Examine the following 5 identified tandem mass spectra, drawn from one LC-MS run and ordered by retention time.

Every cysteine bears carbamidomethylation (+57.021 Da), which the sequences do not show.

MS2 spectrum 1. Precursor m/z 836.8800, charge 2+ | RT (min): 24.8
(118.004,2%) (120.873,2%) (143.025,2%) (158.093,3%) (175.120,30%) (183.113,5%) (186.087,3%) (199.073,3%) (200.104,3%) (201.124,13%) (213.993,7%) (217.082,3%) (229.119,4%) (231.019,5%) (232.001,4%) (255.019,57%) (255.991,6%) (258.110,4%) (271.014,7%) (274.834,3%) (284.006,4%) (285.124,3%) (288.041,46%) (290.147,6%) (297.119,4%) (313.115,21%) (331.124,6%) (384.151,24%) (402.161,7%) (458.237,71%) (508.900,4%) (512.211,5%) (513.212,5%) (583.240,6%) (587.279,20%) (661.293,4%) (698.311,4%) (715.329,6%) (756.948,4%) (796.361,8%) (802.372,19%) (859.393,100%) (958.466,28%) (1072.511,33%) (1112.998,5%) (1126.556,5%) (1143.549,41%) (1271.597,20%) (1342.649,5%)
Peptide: ESNAQANVGSQEPADR (99%)
Elemental formula: C65H105N23O29
Peak identities: 175.120 = y1 | 290.147 = y2 | 458.237 = y4 | 587.279 = y5 | 715.329 = y6 | 802.372 = y7 | 859.393 = y8 | 958.466 = y9 | 1072.511 = y10 | 1143.549 = y11 | 1271.597 = y12 | 1342.649 = y13 | 217.082 = b2 | 331.124 = b3 | 402.161 = b4 | 158.093 = y1-NH3 | 698.311 = y6-NH3 | 199.073 = b2-H2O | 313.115 = b3-H2O | 384.151 = b4-H2O | 512.211 = b5-H2O | 583.240 = b6-H2O | 796.361 = b8-H2O | 186.087 = int. NA | 200.104 = int. AQ | 258.110 = int. QE

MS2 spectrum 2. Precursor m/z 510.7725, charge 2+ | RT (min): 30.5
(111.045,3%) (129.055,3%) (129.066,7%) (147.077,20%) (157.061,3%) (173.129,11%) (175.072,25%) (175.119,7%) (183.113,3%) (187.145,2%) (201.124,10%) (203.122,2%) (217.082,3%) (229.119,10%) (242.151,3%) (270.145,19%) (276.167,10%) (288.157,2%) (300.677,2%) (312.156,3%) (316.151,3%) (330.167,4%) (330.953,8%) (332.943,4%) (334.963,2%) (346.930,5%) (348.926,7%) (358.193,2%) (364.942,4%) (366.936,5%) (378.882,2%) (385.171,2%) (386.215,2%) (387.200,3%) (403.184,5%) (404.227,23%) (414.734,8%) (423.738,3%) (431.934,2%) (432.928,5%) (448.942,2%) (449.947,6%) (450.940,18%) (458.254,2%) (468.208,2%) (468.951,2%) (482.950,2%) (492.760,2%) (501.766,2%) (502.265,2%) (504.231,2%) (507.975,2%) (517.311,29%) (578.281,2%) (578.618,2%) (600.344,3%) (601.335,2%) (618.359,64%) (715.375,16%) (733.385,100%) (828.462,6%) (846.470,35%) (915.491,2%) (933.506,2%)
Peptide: SSLDTLQTR (99%)
Elemental formula: C41H73N13O17
Peak identities: 175.119 = y1 | 276.167 = y2 | 404.227 = y3 | 517.311 = y4 | 618.359 = y5 | 733.385 = y6 | 846.470 = y7 | 423.738 = y7^2+ | 933.506 = y8 | 175.072 = b2 | 288.157 = b3 | 403.184 = b4 | 504.231 = b5 | 386.215 = y3-H2O | 387.200 = y3-NH3 | 600.344 = y5-H2O | 601.335 = y5-NH3 | 300.677 = y5-H2O^2+ | 715.375 = y6-H2O | 358.193 = y6-H2O^2+ | 828.462 = y7-H2O | 414.734 = y7-H2O^2+ | 915.491 = y8-H2O | 458.254 = y8-H2O^2+ | 157.061 = b2-H2O | 270.145 = b3-H2O | 385.171 = b4-H2O | 147.077 = a2 | 501.766 = precursor-H2O^2+ | 173.129 = int. SL-CO | 183.113 = int. SL-H2O | 201.124 = int. SL | 217.082 = int. DT | 229.119 = int. LD | 242.151 = int. LQ | 312.156 = int. LDT-H2O | 316.151 = int. SLD | 330.167 = int. LDT | 502.265 = precursor-H2O^2+ 13C

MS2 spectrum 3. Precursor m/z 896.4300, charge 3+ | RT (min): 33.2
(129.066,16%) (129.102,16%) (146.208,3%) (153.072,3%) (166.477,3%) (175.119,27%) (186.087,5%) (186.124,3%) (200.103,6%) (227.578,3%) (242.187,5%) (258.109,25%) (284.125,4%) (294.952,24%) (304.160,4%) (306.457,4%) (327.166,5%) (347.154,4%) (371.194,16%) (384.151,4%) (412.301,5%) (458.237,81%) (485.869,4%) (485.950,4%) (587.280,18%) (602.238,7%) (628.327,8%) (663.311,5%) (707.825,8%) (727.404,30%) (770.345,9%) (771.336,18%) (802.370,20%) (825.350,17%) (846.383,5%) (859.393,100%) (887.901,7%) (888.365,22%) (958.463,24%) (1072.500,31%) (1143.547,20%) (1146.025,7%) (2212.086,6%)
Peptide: [+43.0058]-AELKEVSSQESNAQANVGSQEPADR (90%)
Elemental formula: C107H175N35O46
Peak identities: 175.119 = y1 | 458.237 = y4 | 587.280 = y5 | 802.370 = y7 | 859.393 = y8 | 958.463 = y9 | 1072.500 = y10 | 1143.547 = y11 | 663.311 = y13-NH3^2+ | 186.087 = int. NA | 200.103 = int. AQ | 242.187 = int. LK | 258.109 = int. QE | 284.125 = int. PAD

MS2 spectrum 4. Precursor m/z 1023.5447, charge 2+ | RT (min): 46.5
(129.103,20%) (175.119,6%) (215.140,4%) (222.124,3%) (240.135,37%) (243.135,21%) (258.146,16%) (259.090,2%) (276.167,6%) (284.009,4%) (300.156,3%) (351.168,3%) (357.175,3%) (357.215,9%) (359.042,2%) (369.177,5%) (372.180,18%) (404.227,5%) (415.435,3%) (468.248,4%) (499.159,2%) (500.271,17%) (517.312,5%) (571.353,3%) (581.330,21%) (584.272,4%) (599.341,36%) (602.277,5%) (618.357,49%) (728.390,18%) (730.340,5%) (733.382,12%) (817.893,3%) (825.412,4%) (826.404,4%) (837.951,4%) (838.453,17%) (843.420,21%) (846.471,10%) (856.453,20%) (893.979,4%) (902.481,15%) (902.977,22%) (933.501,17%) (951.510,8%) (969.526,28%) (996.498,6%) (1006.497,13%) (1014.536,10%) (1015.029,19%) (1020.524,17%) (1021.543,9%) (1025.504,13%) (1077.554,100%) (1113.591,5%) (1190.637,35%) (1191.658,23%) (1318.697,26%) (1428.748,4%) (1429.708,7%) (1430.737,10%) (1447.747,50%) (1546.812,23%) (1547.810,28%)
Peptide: LEEKVEQLGSSLDTLQTR (99%)
Elemental formula: C86H148N24O33
Peak identities: 175.119 = y1 | 276.167 = y2 | 404.227 = y3 | 517.312 = y4 | 618.357 = y5 | 733.382 = y6 | 846.471 = y7 | 933.501 = y8 | 1020.524 = y9 | 1077.554 = y10 | 1190.637 = y11 | 1318.697 = y12 | 1447.747 = y13 | 1546.812 = y14 | 837.951 = y15^2+ | 902.481 = y16^2+ | 243.135 = b2 | 372.180 = b3 | 500.271 = b4 | 599.341 = b5 | 728.390 = b6 | 856.453 = b7 | 969.526 = b8 | 1113.591 = b10 | 1428.748 = b13 | 1429.708 = y13-H2O | 1430.737 = y13-NH3 | 893.979 = y16-NH3^2+ | 581.330 = b5-H2O | 951.510 = b8-H2O | 215.140 = a2 | 1014.536 = precursor-H2O^2+ | 1015.029 = precursor-NH3^2+ | 240.135 = int. EK-H2O | 258.146 = int. EK | 357.175 = int. VEQ | 357.215 = int. EKV | 902.977 = y16^2+ 13C | 1547.810 = y14 13C

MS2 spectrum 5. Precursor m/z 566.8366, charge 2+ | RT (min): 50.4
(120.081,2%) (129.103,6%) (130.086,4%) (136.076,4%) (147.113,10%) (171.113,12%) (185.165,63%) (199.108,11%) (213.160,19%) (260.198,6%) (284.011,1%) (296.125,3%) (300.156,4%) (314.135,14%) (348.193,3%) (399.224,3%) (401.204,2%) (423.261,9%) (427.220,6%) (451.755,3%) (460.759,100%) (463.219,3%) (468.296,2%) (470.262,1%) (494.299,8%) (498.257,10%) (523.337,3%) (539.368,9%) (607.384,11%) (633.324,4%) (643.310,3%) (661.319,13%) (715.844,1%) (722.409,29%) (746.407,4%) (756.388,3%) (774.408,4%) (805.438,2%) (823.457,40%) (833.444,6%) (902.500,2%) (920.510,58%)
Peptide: LVPTDLAYLK (99%)
Elemental formula: C54H89N11O15
Peak identities: 147.113 = y1 | 260.198 = y2 | 423.261 = y3 | 494.299 = y4 | 607.384 = y5 | 722.409 = y6 | 823.457 = y7 | 920.510 = y8 | 460.759 = y8^2+ | 213.160 = b2 | 129.103 = y1-H2O | 130.086 = y1-NH3 | 902.500 = y8-H2O | 451.755 = y8-H2O^2+ | 185.165 = a2 | 171.113 = int. PT-CO | 199.108 = int. PT | 296.125 = int. PTD-H2O | 300.156 = int. DLA | 314.135 = int. PTD | 348.193 = int. LAY | 401.204 = int. TDLA | 427.220 = int. PTDL | 463.219 = int. DLAY | 498.257 = int. PTDLA | 661.319 = int. PTDLAY | 136.076 = immonium Y

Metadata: Source species: Homo sapiens. MS2 fragmentation method: HCD.